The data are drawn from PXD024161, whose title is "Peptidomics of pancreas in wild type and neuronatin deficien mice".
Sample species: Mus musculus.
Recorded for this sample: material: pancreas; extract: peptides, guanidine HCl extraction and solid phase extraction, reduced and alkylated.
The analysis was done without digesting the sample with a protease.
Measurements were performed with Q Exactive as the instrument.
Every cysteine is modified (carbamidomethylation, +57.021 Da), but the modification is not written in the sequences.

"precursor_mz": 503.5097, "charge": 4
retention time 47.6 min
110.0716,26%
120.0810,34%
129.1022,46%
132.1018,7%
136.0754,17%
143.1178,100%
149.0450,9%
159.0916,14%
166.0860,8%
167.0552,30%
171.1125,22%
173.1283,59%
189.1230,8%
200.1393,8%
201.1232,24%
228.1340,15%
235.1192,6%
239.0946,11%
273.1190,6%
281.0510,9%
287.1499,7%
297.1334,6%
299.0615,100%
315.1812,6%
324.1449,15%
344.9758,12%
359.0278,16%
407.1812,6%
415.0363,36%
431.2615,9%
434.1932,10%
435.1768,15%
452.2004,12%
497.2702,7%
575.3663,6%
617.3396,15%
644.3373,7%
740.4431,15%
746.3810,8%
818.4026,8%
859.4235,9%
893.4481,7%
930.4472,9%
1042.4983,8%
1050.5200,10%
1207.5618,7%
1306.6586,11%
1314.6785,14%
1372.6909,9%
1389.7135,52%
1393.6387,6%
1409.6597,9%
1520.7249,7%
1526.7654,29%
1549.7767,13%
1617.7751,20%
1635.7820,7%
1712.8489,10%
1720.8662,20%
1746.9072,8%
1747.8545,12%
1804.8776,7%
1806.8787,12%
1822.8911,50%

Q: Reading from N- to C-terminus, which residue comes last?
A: G, glycine.

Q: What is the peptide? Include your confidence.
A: {"AVQWHPEKAAFEWKNLG": "very strong, 99%"}

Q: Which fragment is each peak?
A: 110.0716 [imm(H)] | 120.0810 [imm(F)] | 143.1178 [a(2)] | 159.0916 [imm(W)] | 171.1125 [b(2)] | 189.1230 [y(2)] | 431.2615 [y(4)] | 452.2004 [int. QWH] | 497.2702 [int. PEKAA] | 617.3396 [y(5)] | 644.3373 [int. PEKAAF] | 746.3810 [y(6)] | 893.4481 [y(7)] | 1372.6909 [y(12)-NH3] | 1389.7135 [y(12)] | 1526.7654 [y(13)] | 1712.8489 [y(14)] | 1804.8776 [b(15)-H2O] | 1822.8911 [b(15)]

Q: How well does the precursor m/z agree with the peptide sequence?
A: The calculated m/z comes out at 503.5101, for an error of -0.7 ppm.

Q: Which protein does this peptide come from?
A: Gamma-glutamyl hydrolase (Ggh, Q9Z0L8), residues 239 to 255.

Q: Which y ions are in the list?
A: y2, y4, y5, y6, y7, y12, y13 and y14.

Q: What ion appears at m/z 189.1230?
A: Ion: y(2). m/z: 189.1230. Corresponds to the last 2 residues (LG), charge 1+.